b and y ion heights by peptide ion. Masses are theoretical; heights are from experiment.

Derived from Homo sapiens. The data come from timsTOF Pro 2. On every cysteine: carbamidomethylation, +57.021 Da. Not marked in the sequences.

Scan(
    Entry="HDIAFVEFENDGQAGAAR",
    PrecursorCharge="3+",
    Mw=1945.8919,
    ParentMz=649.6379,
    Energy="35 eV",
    ms2=[(342.179, 607, "b(6)^2"), (366.177, 520, "b(3)"), (374.215, 412, "y(4)"), (437.214, 419, "b(4)"), (445.252, 439, "y(5)"), (573.310, 338, "y(6)"), (584.283, 574, "b(5)"), (630.332, 999, "y(7)"), (683.351, 547, "b(6)"), (745.359, 351, "y(8)"), (812.394, 540, "b(7)"), (859.402, 446, "y(9)"), (959.462, 391, "b(8)"), (988.444, 297, "y(10)"), (1088.505, 61, "b(9)"), (1135.513, 61, "y(11)"), (1317.575, 61, "b(11)")]
)

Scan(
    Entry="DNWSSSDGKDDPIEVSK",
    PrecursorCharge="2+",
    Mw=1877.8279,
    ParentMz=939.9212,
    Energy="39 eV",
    ms2=[(234.145, 568, "y(2)"), (462.256, 539, "y(4)"), (503.188, 999, "b(4)"), (672.393, 813, "y(6)"), (677.253, 588, "b(6)"), (787.420, 392, "y(7)"), (792.279, 333, "b(7)"), (902.447, 372, "y(8)"), (1546.629, 98, "b(14)")]
)

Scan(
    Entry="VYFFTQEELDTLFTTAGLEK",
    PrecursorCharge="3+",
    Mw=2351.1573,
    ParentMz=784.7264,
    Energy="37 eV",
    ms2=[(446.261, 531, "y(4)"), (517.298, 225, "y(5)"), (540.800, 603, "y(10)^2"), (557.276, 513, "b(4)"), (618.346, 702, "y(6)"), (658.324, 198, "b(5)"), (719.377, 549, "y(13)^2"), (719.393, 594, "y(7)"), (786.382, 288, "b(6)"), (847.928, 459, "y(15)^2"), (866.462, 999, "y(8)"), (915.425, 369, "b(7)"), (1044.467, 99, "b(8)"), (1080.594, 333, "y(10)"), (1157.551, 162, "b(9)"), (1195.620, 99, "y(11)"), (1272.578, 270, "b(10)")]
)

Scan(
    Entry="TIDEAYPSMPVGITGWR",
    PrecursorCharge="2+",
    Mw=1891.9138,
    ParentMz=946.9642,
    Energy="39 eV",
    ms2=[(215.139, 176, "b(2)"), (361.198, 327, "y(2)"), (418.220, 735, "y(3)"), (459.209, 352, "b(4)"), (519.267, 251, "y(4)"), (530.246, 716, "b(5)"), (689.373, 82, "y(6)"), (693.309, 760, "b(6)"), (788.441, 515, "y(7)"), (790.362, 502, "b(7)"), (877.394, 207, "b(8)"), (885.494, 502, "y(8)"), (1008.434, 201, "b(9)"), (1016.535, 333, "y(9)"), (1103.567, 295, "y(10)"), (1200.619, 999, "y(11)"), (1204.555, 57, "b(11)"), (1261.577, 132, "b(12)"), (1363.683, 327, "y(12)"), (1374.661, 239, "b(13)"), (1434.720, 258, "y(13)"), (1678.789, 207, "y(15)")]
)

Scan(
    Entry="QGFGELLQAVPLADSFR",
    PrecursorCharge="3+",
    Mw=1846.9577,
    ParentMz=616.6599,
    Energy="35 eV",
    ms2=[(322.187, 147, "y(2)"), (333.156, 281, "b(3)"), (403.214, 137, "y(7)^2"), (409.219, 150, "y(3)"), (519.220, 147, "b(5)"), (524.246, 59, "y(4)"), (595.283, 145, "y(5)"), (632.304, 332, "b(6)"), (708.367, 279, "y(6)"), (745.388, 238, "b(7)"), (805.420, 999, "y(7)"), (873.446, 236, "b(8)"), (904.489, 99, "y(8)"), (944.484, 163, "b(9)"), (975.526, 158, "y(9)"), (1103.584, 70, "y(10)")]
)

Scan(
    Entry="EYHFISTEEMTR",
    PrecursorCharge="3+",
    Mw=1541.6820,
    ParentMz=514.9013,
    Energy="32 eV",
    ms2=[(407.207, 999, "y(3)"), (430.172, 400, "b(3)"), (536.250, 799, "y(4)"), (665.292, 699, "y(5)"), (690.325, 709, "b(5)"), (878.404, 619, "b(7)")]
)

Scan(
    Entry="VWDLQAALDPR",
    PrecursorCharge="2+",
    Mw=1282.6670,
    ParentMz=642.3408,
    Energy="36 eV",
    ms2=[(272.172, 799, "y(2)"), (401.182, 799, "b(3)"), (514.266, 999, "b(4)"), (571.320, 928, "y(5)"), (642.357, 871, "y(6)"), (770.416, 785, "y(7)"), (998.527, 856, "y(9)"), (1184.606, 185, "y(10)")]
)

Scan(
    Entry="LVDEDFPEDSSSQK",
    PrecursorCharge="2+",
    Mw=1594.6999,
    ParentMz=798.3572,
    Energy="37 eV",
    ms2=[(328.187, 551, "b(3)"), (362.203, 164, "y(3)"), (449.235, 502, "y(4)"), (457.229, 605, "b(4)"), (536.267, 327, "y(5)"), (572.256, 321, "b(5)"), (651.294, 388, "y(6)"), (719.325, 999, "b(6)"), (877.390, 660, "y(8)"), (1024.458, 751, "y(9)"), (1060.447, 388, "b(9)"), (1139.485, 151, "y(10)"), (1268.528, 315, "y(11)"), (1383.555, 139, "y(12)")]
)

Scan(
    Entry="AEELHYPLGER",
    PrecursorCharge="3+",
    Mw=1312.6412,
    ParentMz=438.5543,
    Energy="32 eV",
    ms2=[(304.162, 535, "y(2)"), (361.183, 300, "y(3)"), (474.267, 364, "y(4)"), (571.320, 763, "y(5)"), (580.273, 328, "b(5)"), (734.383, 999, "y(6)"), (871.442, 350, "y(7)")]
)

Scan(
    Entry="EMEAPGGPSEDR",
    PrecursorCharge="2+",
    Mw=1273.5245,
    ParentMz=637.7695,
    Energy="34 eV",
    ms2=[(261.090, 858, "b(2)"), (290.146, 575, "y(2)"), (390.133, 752, "b(3)"), (603.273, 999, "y(5)"), (660.295, 672, "y(6)"), (717.316, 310, "y(7)"), (814.369, 928, "y(8)"), (885.406, 88, "y(9)"), (985.393, 212, "b(10)"), (1014.449, 248, "y(10)")]
)

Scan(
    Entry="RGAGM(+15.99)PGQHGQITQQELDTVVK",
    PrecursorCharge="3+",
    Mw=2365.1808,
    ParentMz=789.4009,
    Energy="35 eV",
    ms2=[(345.250, 818, "y(3)"), (446.297, 919, "y(4)"), (454.711, 942, "b(9)^2"), (483.222, 738, "b(10)^2"), (547.251, 988, "b(11)^2"), (561.324, 397, "y(5)"), (603.793, 954, "b(12)^2"), (637.354, 999, "y(11)^2"), (718.347, 954, "b(14)^2"), (771.357, 500, "b(8)"), (798.423, 647, "y(14)^2"), (846.897, 590, "b(16)^2"), (903.439, 749, "b(17)^2"), (908.416, 829, "b(9)"), (931.509, 125, "y(8)"), (1011.477, 760, "b(19)^2"), (1059.568, 375, "y(9)"), (1061.011, 636, "b(20)^2"), (1105.547, 659, "y(21)^2"), (1110.545, 851, "b(21)^2"), (1160.616, 568, "y(10)"), (1273.700, 454, "y(11)")]
)

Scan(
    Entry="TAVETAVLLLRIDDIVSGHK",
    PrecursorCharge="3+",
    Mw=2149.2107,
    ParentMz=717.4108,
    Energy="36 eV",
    ms2=[(341.193, 999, "y(3)"), (401.203, 877, "b(4)"), (428.225, 979, "y(4)"), (502.251, 662, "b(5)"), (527.294, 826, "y(5)"), (573.288, 418, "b(6)"), (584.358, 948, "b(11)^2"), (626.854, 734, "y(11)^2"), (640.378, 92, "y(6)"), (672.356, 785, "b(7)"), (683.396, 612, "y(12)^2"), (739.938, 500, "y(13)^2"), (789.472, 428, "y(14)^2"), (824.991, 449, "y(15)^2"), (870.432, 856, "y(8)"), (875.515, 438, "y(16)^2"), (940.036, 489, "y(17)^2"), (989.570, 662, "y(18)^2"), (1025.089, 652, "y(19)^2"), (1139.617, 449, "y(10)"), (1252.701, 438, "y(11)")]
)